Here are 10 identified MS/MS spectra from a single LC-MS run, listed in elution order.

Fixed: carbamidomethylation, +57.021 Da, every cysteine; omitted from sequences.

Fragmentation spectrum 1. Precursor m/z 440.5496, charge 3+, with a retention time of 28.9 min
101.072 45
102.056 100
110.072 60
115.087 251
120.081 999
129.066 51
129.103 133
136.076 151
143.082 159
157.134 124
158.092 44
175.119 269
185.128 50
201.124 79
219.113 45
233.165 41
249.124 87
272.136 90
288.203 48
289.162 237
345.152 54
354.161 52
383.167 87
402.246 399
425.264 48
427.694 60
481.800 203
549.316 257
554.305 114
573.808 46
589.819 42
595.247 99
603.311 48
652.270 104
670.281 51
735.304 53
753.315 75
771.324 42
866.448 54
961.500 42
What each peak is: 175.119 [y1], 289.162 [y2], 402.246 [y3], 549.316 [y4], 670.281 [b6], 771.324 [b7], 158.092 [y1-NH3], 272.136 [y2-NH3], 383.167 [b3-H2O], 595.247 [b5-H2O], 652.270 [b6-H2O], 753.315 [b7-H2O], 102.056 [a1], 249.124 [int. TF], 120.081 [imm F]
ID: EDRPDGTFLNR
Confidence in the match: 99%
Species: Paracoccus denitrificans | Neutral mass: 1318.627 Da | Order taken from the database: E1-G6

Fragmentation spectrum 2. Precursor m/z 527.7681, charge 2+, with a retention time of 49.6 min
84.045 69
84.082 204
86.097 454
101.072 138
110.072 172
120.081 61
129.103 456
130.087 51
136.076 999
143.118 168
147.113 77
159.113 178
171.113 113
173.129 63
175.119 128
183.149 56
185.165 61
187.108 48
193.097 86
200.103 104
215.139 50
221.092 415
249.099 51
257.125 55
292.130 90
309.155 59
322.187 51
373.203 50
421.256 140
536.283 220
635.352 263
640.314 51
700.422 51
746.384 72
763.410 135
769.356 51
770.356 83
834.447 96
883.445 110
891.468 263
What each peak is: 175.119 [y1], 322.187 [y2], 421.256 [y3], 536.283 [y4], 635.352 [y5], 763.410 [y6], 834.447 [y7], 891.468 [y8], 221.092 [b2], 292.130 [b3], 746.384 [y6-NH3], 373.203 [y6-H2O 2+], 193.097 [a2], 200.103 [int. AQ], 257.125 [int. GAQ], 84.045 [imm Q-NH3], 101.072 [imm Q], 120.081 [imm F], 136.076 [imm Y]
ID: YGAQVDVFR
Confidence in the match: 99%
Species: Paracoccus denitrificans | Neutral mass: 1053.522 Da | Order taken from the database: none

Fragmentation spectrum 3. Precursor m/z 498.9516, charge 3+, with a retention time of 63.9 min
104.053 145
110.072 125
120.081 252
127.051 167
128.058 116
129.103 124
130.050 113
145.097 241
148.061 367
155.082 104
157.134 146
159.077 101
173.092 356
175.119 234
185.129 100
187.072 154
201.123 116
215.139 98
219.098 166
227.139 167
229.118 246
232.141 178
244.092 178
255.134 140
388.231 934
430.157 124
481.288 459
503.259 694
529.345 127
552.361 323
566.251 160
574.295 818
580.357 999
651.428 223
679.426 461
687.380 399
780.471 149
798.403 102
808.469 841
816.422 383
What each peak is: 175.119 [y1], 232.141 [y2], 388.231 [y4], 503.259 [y5], 574.295 [y6], 687.380 [y7], 816.422 [y8], 481.288 [b5], 580.357 [b6], 679.426 [b7], 808.469 [b8], 552.361 [a6], 651.428 [a7], 780.471 [a8], 155.082 [int. GP], 157.134 [int. LA-CO], 159.077 [int. AD-CO], 185.129 [int. LA], 187.072 [int. AD], 201.123 [int. VE-CO], 229.118 [int. VE], 244.092 [int. ADG]
ID: RGPIGVVELADGVGR
Confidence in the match: 99%
Species: Paracoccus denitrificans | Neutral mass: 1493.833 Da | Order taken from the database: R1-G5, G12-V13

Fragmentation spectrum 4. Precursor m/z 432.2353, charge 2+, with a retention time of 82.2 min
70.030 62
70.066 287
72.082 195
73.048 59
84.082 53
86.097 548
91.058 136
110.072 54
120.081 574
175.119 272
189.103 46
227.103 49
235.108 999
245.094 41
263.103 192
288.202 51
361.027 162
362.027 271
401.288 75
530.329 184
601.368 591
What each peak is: 175.119 [y1], 288.202 [y2], 401.288 [y3], 601.368 [y5], 263.103 [b2], 245.094 [b2-H2O], 235.108 [a2], 86.097 [imm L/I], 120.081 [imm F]
ID: FDEALIR
Confidence in the match: 95%
Species: Paracoccus denitrificans | Neutral mass: 862.456 Da | Order taken from the database: F1-D2, E3-A4

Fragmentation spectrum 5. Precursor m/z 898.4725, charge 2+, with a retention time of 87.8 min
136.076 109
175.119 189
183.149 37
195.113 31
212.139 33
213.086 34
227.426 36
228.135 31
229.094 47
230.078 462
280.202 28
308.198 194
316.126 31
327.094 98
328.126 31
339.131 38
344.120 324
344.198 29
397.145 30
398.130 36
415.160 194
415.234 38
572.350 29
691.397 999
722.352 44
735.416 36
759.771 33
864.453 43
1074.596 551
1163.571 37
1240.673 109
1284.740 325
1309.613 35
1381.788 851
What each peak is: 175.119 [y1], 572.350 [y5], 735.416 [y6], 864.453 [y7], 1074.596 [y9], 1284.740 [y11], 1381.788 [y12], 691.397 [y12 2+], 230.078 [b2], 344.120 [b3], 415.160 [b4], 722.352 [b7], 327.094 [b3-NH3], 397.145 [b4-H2O], 398.130 [b4-NH3], 316.126 [a3], 195.113 [int. PP], 228.135 [int. QV], 229.094 [int. NN], 308.198 [int. PPL], 136.076 [imm Y]
ID: DNNAPPLPIEYGQVIR
Confidence in the match: 99%
Species: Paracoccus denitrificans | Neutral mass: 1794.930 Da | Order taken from the database: D1-N2, P6-L7, P8-I9, G12-I15

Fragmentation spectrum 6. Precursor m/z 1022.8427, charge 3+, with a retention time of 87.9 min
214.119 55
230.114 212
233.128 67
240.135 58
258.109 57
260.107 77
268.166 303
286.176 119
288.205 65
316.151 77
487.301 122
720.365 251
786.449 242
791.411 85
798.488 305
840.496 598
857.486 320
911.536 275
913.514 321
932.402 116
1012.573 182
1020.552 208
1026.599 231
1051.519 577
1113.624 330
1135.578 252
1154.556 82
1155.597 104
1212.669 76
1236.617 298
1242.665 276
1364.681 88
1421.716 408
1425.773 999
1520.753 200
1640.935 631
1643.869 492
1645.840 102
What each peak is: 288.205 [y2], 487.301 [y4], 786.449 [y7], 857.486 [y8], 1020.552 [y9], 1135.578 [y10], 1236.617 [y11], 1364.681 [y12], 1421.716 [y13], 1520.753 [y14], 1645.840 [b14], 258.109 [int. AGE], 268.166 [int. VVS-H2O], 286.176 [int. VVS], 316.151 [int. VSE]
ID: YYKGEVVSEVYTQVGQTDYAGEIAQIR
Confidence in the match: 90%
Species: Paracoccus denitrificans | Neutral mass: 3065.506 Da | Order taken from the database: Y1-Q13, G21-I23, A24-Q25, I26-R27

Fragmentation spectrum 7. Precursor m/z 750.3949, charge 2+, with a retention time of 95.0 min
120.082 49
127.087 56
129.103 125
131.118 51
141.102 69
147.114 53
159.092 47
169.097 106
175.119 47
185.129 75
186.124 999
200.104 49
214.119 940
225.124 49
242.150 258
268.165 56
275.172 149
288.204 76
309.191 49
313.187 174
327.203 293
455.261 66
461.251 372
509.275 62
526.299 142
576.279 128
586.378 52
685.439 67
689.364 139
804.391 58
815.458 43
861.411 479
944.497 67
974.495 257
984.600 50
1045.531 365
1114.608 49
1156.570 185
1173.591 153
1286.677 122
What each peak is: 147.114 [y1], 275.172 [y3], 461.251 [y4], 576.279 [y5], 689.364 [y6], 804.391 [y7], 861.411 [y8], 974.495 [y9], 1045.531 [y10], 1173.591 [y11], 1286.677 [y12], 214.119 [b2], 327.203 [b3], 455.261 [b4], 526.299 [b5], 129.103 [y1-H2O], 1156.570 [y11-NH3], 309.191 [b3-H2O], 509.275 [b5-NH3], 186.124 [a2], 185.129 [int. AI], 200.104 [int. QA], 242.150 [int. IQ], 313.187 [int. IQA], 159.092 [imm W]
ID: NVIQAIGDIDWGAK
Confidence in the match: 99%
Species: Paracoccus denitrificans | Neutral mass: 1498.775 Da | Order taken from the database: N1-V2, G12-A13

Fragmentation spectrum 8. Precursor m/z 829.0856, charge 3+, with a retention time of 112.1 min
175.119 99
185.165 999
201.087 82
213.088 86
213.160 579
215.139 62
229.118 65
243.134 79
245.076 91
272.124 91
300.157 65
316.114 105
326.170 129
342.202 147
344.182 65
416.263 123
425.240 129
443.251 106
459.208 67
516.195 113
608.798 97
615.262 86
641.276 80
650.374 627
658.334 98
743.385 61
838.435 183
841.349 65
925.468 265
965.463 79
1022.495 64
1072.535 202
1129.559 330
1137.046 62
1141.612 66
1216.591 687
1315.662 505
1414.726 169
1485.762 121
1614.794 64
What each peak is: 175.119 [y1], 416.263 [y4], 650.374 [y6], 838.435 [y8], 925.468 [y9], 1072.535 [y10], 1129.559 [y11], 1216.591 [y12], 608.798 [y12 2+], 1315.662 [y13], 658.334 [y13 2+], 1414.726 [y14], 1485.762 [y15], 743.385 [y15 2+], 1614.794 [y16], 965.463 [y19 2+], 1137.046 [y22 2+], 213.160 [b2], 342.202 [b3], 443.251 [b4], 425.240 [b4-H2O], 185.165 [a2], 201.087 [int. EA], 215.139 [int. TL], 229.118 [int. LD], 243.134 [int. IE], 245.076 [int. DE], 272.124 [int. AEA], 300.157 [int. EAV], 316.114 [int. DEA], 326.170 [int. IET-H2O], 344.182 [int. IET], 459.208 [int. ETLD]
ID: VIETLDEAEAVVSGFSGMPHGALR
Confidence in the match: 99%
Species: Paracoccus denitrificans | Neutral mass: 2484.235 Da | Order taken from the database: V1-I2, D6-A8, G17-M18, P19-H20, G21-L23

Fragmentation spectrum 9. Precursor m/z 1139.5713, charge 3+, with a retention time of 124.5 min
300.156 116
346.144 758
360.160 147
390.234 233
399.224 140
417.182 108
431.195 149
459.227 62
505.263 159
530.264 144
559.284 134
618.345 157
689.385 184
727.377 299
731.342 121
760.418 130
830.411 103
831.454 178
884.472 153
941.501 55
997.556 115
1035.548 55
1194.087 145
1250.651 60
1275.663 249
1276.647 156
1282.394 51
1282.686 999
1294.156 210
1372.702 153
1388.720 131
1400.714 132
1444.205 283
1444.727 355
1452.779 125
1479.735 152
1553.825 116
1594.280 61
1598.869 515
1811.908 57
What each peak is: 390.234 [y4], 505.263 [y5], 618.345 [y6], 689.385 [y7], 760.418 [y8], 831.454 [y9], 1275.663 [y13], 1388.720 [y14], 1598.869 [y16], 1035.548 [y20 2+], 1194.087 [y23 2+], 1250.651 [y24 2+], 1294.156 [y25 2+], 1400.714 [y28 2+], 1444.205 [y29 2+], 1479.735 [y30 2+], 346.144 [b3], 459.227 [b4], 530.264 [b5], 731.342 [b8], 830.411 [b9], 300.156 [int. DLA], 360.160 [int. MDL], 431.195 [int. MDLA]
ID: VMDLASGGVSLAMDDNNKPLISDEIAAAIDTAAK
Confidence in the match: 99%
Species: Paracoccus denitrificans | Neutral mass: 3415.692 Da | Order taken from the database: V1-D3, A12-D14, D15-K18, P19-L20, S22-I25, T31-K34
Likely also present: IAGLLEETGIPLMTLPAPGETR [z=2] - 559.284 [y5], 727.377 [y7], 884.472 [b9], 941.501 [y9], 997.556 [b10], 1282.686 [y12]

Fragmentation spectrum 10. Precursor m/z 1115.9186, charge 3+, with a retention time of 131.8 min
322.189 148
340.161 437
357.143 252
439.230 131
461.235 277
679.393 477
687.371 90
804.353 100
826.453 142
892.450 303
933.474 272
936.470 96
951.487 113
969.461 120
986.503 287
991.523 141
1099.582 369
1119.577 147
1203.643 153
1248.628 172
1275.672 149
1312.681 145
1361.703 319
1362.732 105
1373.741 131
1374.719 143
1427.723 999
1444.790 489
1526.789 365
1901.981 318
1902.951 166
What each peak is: 461.235 [y4], 892.450 [y8], 991.523 [y9], 1119.577 [y10], 1248.628 [y11], 1361.703 [y12], 1901.981 [y18], 951.487 [y18 2+], 1203.643 [b11], 1373.741 [b13], 687.371 [b13 2+], 1444.790 [b14], 936.470 [b19 2+], 1526.789 [y30-H2O 2+], 1275.672 [b25-H2O 2+], 357.143 [int. PGSD]
ID: KFDLSSQVQGIAVAPGSDALLEQVNAFVDQAK
Confidence in the match: 90%
Species: Paracoccus denitrificans | Neutral mass: 3344.734 Da | Order taken from the database: K1-I11, A12-V13, P15-A19, N25-V28, D29-K32

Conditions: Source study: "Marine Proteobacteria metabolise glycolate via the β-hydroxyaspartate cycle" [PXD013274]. Species of origin: Paracoccus denitrificans PD1222. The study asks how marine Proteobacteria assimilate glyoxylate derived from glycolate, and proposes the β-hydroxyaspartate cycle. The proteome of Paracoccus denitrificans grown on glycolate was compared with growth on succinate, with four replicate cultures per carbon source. The digest was prepared with trypsin. The data come from Q Exactive.